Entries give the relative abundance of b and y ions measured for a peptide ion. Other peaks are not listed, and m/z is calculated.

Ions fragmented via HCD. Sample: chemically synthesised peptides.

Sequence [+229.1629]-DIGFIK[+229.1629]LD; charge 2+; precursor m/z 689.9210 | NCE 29
#1 345.197 : 54 (b1)
#2 458.281 : 19 (b2)
#3 515.303 : 4 (b3)
#4 566.860 : 49 (b6(2+))
#5 604.387 : 14 (y3)
#6 623.402 : 100 (b7(2+))
#7 662.371 : 10 (b4)
#8 717.471 : 10 (y4)
#9 775.455 : 11 (b5)
#10 864.539 : 6 (y5)
#11 921.561 : 26 (y6)
#12 1034.645 : 51 (y7)

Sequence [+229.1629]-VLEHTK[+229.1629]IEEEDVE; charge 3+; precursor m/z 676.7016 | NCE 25
#1 148.060 : 21 (y1)
#2 247.129 : 11 (y2)
#3 354.716 : 11 (b4(2+))
#4 405.240 : 7 (b5(2+))
#5 571.365 : 7 (b3)
#6 583.869 : 21 (b6(2+))
#7 640.411 : 21 (b7(2+))
#8 704.932 : 25 (b8(2+))
#9 708.424 : 4 (b4)
#10 769.453 : 18 (b9(2+))
#11 833.974 : 14 (b10(2+))
#12 891.488 : 100 (b11(2+))
#13 941.022 : 25 (b12(2+))
#14 1320.673 : 4 (y9)

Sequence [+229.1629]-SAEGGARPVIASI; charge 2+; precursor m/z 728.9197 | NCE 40
#1 132.102 : 20 (y1)
#2 219.134 : 60 (y2)
#3 290.171 : 10 (y3)
#4 317.202 : 100 (b1)
#5 388.239 : 55 (b2)
#6 403.255 : 3 (y4)
#7 429.735 : 92 (b7(2+))
#8 478.262 : 10 (b8(2+))
#9 517.282 : 90 (b3)
#10 527.796 : 42 (b9(2+))
#11 574.303 : 35 (b4)
#12 584.338 : 45 (b10(2+))
#13 599.376 : 18 (y6)
#14 619.856 : 45 (b11(2+))
#15 631.325 : 78 (b5)
#16 663.372 : 42 (b12(2+))
#17 702.362 : 62 (b6)
#18 755.477 : 5 (y7)
#19 826.515 : 3 (y8)
#20 858.463 : 8 (b7)
#21 883.536 : 7 (y9)
#22 940.557 : 67 (y10)
#23 1054.584 : 7 (b9)
#24 1069.600 : 23 (y11)
#25 1140.637 : 37 (y12)
#26 1238.705 : 3 (b11)

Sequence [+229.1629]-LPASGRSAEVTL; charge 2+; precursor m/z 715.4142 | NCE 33
#1 132.102 : 1 (y1)
#2 233.150 : 10 (y2)
#3 343.254 : 100 (b1)
#4 406.253 : 5 (b6(2+))
#5 440.307 : 1 (b2)
#6 449.769 : 2 (b7(2+))
#7 485.288 : 1 (b8(2+))
#8 511.344 : 3 (b3)
#9 532.298 : 2 (y5)
#10 544.291 : 2 (y11(2+))
#11 549.809 : 20 (b9(2+))
#12 598.376 : 2 (b4)
#13 599.343 : 11 (b10(2+))
#14 649.867 : 17 (b11(2+))
#15 832.452 : 2 (y8)
#16 919.484 : 2 (y9)
#17 990.521 : 2 (y10)
#18 1087.574 : 97 (y11)
#19 1098.610 : 2 (b9)
#20 1197.679 : 1 (b10)

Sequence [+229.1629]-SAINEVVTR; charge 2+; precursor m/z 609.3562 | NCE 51
#1 175.119 : 100 (y1)
#2 276.167 : 15 (y2)
#3 317.202 : 56 (b1)
#4 375.235 : 9 (y3)
#5 388.239 : 99 (b2)
#6 474.303 : 16 (y4)
#7 501.323 : 68 (b3)
#8 603.346 : 4 (y5)
#9 615.366 : 92 (b4)
#10 744.409 : 53 (b5)
#11 830.473 : 2 (y7)
#12 843.477 : 3 (b6)
#13 901.510 : 2 (y8)

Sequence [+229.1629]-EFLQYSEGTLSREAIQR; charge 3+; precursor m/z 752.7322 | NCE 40
#1 175.119 : 100 (y1)
#2 303.178 : 10 (y2)
#3 359.213 : 48 (b1)
#4 416.262 : 6 (y3)
#5 486.783 : 3 (y8(2+))
#6 487.299 : 28 (y4)
#7 506.281 : 69 (b2)
#8 565.817 : 27 (y10(2+))
#9 616.341 : 21 (y5)
#10 619.365 : 65 (b3)
#11 630.339 : 3 (y11(2+))
#12 673.855 : 7 (y12(2+))
#13 747.424 : 85 (b4)
#14 819.416 : 14 (y14(2+))
#15 875.958 : 8 (y15(2+))
#16 885.449 : 8 (b13(2+))
#17 910.487 : 18 (b5)
#18 920.968 : 7 (b14(2+))
#19 949.492 : 16 (y16(2+))
#20 977.510 : 4 (b15(2+))
#21 997.519 : 11 (b6)
#22 1041.539 : 12 (b16(2+))
#23 1126.562 : 6 (b7)
#24 1130.628 : 5 (y10)
#25 1346.702 : 7 (y12)

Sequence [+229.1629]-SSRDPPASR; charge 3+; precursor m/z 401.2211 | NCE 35
#1 175.119 : 7 (y1)
#2 215.624 : 1 (y4(2+))
#3 262.151 : 1 (y2)
#4 264.150 : 4 (y5(2+))
#5 280.671 : 10 (b3(2+))
#6 333.188 : 3 (y3)
#7 338.185 : 100 (b4(2+))
#8 386.711 : 3 (b5(2+))
#9 404.234 : 2 (b2)
#10 430.241 : 13 (y4)
#11 435.238 : 1 (b6(2+))
#12 470.756 : 5 (b7(2+))
#13 514.272 : 3 (b8(2+))
#14 527.294 : 50 (y5)
#15 675.362 : 1 (b4)

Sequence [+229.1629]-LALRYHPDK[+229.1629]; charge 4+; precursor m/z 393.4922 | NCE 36
#1 294.681 : 27 (y3(2+))
#2 342.242 : 57 (b4(2+))
#3 343.254 : 17 (b1)
#4 376.276 : 76 (y1)
#5 399.231 : 2 (b8(3+))
#6 414.291 : 20 (b2)
#7 423.774 : 9 (b5(2+))
#8 491.303 : 100 (y2)
#9 492.303 : 45 (b6(2+))
#10 527.375 : 12 (b3)
#11 588.355 : 16 (y3)
#12 598.343 : 2 (b8(2+))
#13 614.854 : 2 (y8(2+))
#14 683.477 : 3 (b4)
#15 846.540 : 7 (b5)

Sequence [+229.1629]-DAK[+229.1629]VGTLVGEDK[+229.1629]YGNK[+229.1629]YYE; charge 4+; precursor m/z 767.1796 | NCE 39
#1 148.060 : 5 (y1)
#2 311.124 : 9 (y2)
#3 345.197 : 100 (b1)
#4 387.250 : 41 (b3(2+))
#5 416.234 : 27 (b2)
#6 436.784 : 23 (b4(2+))
#7 465.295 : 36 (b5(2+))
#8 515.818 : 79 (b6(2+))
#9 572.361 : 59 (b7(2+))
#10 621.895 : 20 (b8(2+))
#11 634.382 : 5 (b12(3+))
#12 650.405 : 7 (b9(2+))
#13 707.743 : 2 (b14(3+))
#14 714.927 : 9 (b10(2+))
#15 745.758 : 7 (b15(3+))
#16 761.919 : 31 (y8(2+))
#17 772.440 : 27 (b11(2+))
#18 773.492 : 18 (b3)
#19 819.432 : 4 (y9(2+))
#20 831.445 : 11 (y4)
#21 907.840 : 5 (y18(3+))
#22 912.464 : 9 (y11(2+))
#23 929.582 : 3 (b5)
#24 945.488 : 6 (y5)
#25 961.999 : 4 (y12(2+))
#26 1002.509 : 17 (y6)
#27 1018.541 : 6 (y13(2+))
#28 1030.630 : 8 (b6)
#29 1032.601 : 2 (b13(2+))
#30 1069.065 : 3 (y14(2+))
#31 1097.575 : 4 (y15(2+))
#32 1118.133 : 4 (b15(2+))
#33 1143.714 : 6 (b7)
#34 1165.573 : 10 (y7)
#35 1242.782 : 5 (b8)
#36 1543.873 : 3 (b11)

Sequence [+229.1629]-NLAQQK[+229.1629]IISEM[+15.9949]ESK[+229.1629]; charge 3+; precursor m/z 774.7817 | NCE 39
#1 344.213 : 65 (b1)
#2 376.276 : 35 (y1)
#3 457.297 : 38 (b2)
#4 463.308 : 43 (y2)
#5 528.334 : 38 (b3)
#6 571.358 : 100 (b6(2+))
#7 592.350 : 24 (y3)
#8 627.900 : 81 (b7(2+))
#9 656.393 : 24 (b4)
#10 684.442 : 41 (b8(2+))
#11 727.958 : 22 (b9(2+))
#12 739.386 : 5 (y4)
#13 784.451 : 19 (b5)
#14 792.480 : 22 (b10(2+))
#15 865.997 : 8 (b11(2+))
#16 930.519 : 3 (b12(2+))
#17 955.460 : 5 (y6)
#18 1141.709 : 3 (b6)
#19 1254.793 : 3 (b7)

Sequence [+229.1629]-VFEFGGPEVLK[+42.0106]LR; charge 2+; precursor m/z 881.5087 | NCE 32
#1 175.119 : 42 (y1)
#2 288.203 : 13 (y2)
#3 329.239 : 100 (b1)
#4 476.307 : 49 (b2)
#5 605.350 : 72 (b3)
#6 670.461 : 19 (y5)
#7 752.418 : 39 (b4)
#8 809.440 : 25 (b5)
#9 866.461 : 31 (b6)
#10 896.556 : 15 (y7)
#11 953.578 : 19 (y8)
#12 1010.599 : 53 (y9)
#13 1092.556 : 30 (b8)
#14 1157.668 : 65 (y10)
#15 1191.625 : 16 (b9)
#16 1286.710 : 33 (y11)
#17 1304.709 : 24 (b10)
#18 1433.779 : 65 (y12)

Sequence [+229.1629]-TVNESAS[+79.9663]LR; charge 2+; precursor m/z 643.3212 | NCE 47
#1 175.119 : 100 (y1)
#2 288.203 : 14 (y2)
#3 331.218 : 24 (b1)
#4 430.286 : 12 (b2)
#5 544.329 : 22 (b3)
#6 673.372 : 20 (b4)
#7 760.404 : 12 (b5)

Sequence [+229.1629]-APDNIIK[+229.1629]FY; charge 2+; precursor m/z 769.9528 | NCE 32
#1 301.207 : 99 (b1)
#2 398.260 : 2 (b2)
#3 513.287 : 55 (b3)
#4 605.882 : 63 (b7(2+))
#5 619.853 : 7 (y8(2+))
#6 627.330 : 17 (b4)
#7 679.416 : 39 (b8(2+))
#8 686.407 : 50 (y3)
#9 740.414 : 26 (b5)
#10 799.492 : 35 (y4)
#11 853.498 : 25 (b6)
#12 912.576 : 10 (y5)
#13 1026.619 : 50 (y6)
#14 1141.646 : 7 (y7)
#15 1238.698 : 100 (y8)

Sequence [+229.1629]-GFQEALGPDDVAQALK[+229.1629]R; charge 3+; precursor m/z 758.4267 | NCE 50
#1 175.119 : 38 (y1)
#2 287.192 : 44 (b1)
#3 358.753 : 1 (y4(2+))
#4 434.260 : 48 (b2)
#5 458.301 : 2 (y6(2+))
#6 507.835 : 4 (y7(2+))
#7 532.377 : 5 (y2)
#8 562.319 : 62 (b3)
#9 565.348 : 2 (y8(2+))
#10 645.461 : 3 (y3)
#11 691.361 : 100 (b4)
#12 716.498 : 5 (y4)
#13 762.398 : 52 (b5)
#14 844.557 : 3 (y5)
#15 875.482 : 14 (b6)
#16 915.594 : 7 (y6)
#17 932.504 : 8 (b7)
#18 1014.662 : 9 (y7)
#19 1129.689 : 4 (y8)
#20 1144.584 : 1 (b9)
#21 1244.716 : 2 (y9)
#22 1259.611 : 4 (b10)
#23 1341.769 : 2 (y10)
#24 1398.790 : 3 (y11)